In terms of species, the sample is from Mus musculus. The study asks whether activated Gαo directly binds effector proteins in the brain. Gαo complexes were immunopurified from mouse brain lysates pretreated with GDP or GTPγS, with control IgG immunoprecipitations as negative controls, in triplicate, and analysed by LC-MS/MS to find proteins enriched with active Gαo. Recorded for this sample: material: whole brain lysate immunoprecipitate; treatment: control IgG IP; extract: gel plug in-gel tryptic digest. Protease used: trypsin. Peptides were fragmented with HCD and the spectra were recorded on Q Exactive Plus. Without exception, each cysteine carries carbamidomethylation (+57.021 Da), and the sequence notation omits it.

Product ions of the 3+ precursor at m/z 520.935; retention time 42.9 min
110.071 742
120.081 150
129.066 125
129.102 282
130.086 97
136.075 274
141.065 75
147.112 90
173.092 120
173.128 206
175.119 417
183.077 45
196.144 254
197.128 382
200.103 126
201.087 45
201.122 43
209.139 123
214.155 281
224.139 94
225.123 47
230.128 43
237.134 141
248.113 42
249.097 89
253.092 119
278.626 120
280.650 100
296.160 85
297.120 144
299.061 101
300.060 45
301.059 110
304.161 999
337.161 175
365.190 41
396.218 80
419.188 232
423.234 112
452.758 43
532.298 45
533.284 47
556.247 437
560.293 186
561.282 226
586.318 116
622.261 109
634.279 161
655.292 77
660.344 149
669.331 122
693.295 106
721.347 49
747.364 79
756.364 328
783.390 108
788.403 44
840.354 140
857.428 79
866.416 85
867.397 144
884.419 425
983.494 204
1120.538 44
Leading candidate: QLAQHVQSLHDER (99%)
Modifications: none; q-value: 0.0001
Assigned peaks:
* 110.071 = immonium H
* 173.128 = int. SL-CO
* 175.119 = y1
* 200.103 = int. AQ
* 201.122 = int. SL
* 209.139 = int. HV-CO
* 214.155 = a2
* 224.139 = b2-H2O
* 225.123 = b2-NH3
* 237.134 = int. HV
* 253.092 = int. HD
* 278.626 = y4^2
* 280.650 = b5-H2O^2
* 296.160 = b3-NH3
* 304.161 = y2
* 337.161 = int. AQH
* 365.190 = int. QHV
* 419.188 = y3
* 423.234 = b4-H2O
* 556.247 = y4
* 560.293 = b5-H2O
* 561.282 = b5-NH3
* 660.344 = b6-NH3
* 669.331 = y5
* 756.364 = y6
* 788.403 = b7-NH3
* 866.416 = y7-H2O
* 867.397 = y7-NH3
* 884.419 = y7
* 983.494 = y8
* 1120.538 = y9